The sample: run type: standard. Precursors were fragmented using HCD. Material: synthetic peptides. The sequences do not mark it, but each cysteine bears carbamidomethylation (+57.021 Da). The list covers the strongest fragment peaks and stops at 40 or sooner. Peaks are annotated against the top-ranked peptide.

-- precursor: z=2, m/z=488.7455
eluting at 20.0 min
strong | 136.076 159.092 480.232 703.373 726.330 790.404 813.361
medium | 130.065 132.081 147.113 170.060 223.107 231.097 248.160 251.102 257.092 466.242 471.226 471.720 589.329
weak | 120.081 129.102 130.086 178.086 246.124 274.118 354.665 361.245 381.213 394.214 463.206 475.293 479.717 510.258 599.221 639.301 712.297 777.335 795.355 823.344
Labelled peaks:
129.102 y(1)-H2O
130.086 y(1)-NH3
147.113 y(1)
159.092 imm W
246.124 a(2)
248.160 y(2)
274.118 b(2)
361.245 y(3)
480.232 precursor-NH3^2
589.329 y(5)
599.221 b(5)-NH3
703.373 y(6)
790.404 y(7)
Putative peptide: WSNNNITK
Match confidence: very strong, 99%
Modified residues: none
Chemical formula: C42H65N13O14
Precursor mass error: -1.0 ppm
Share of listed intensity explained: 42%
Cleavages seen: 6 of 7
Order taken from the database: none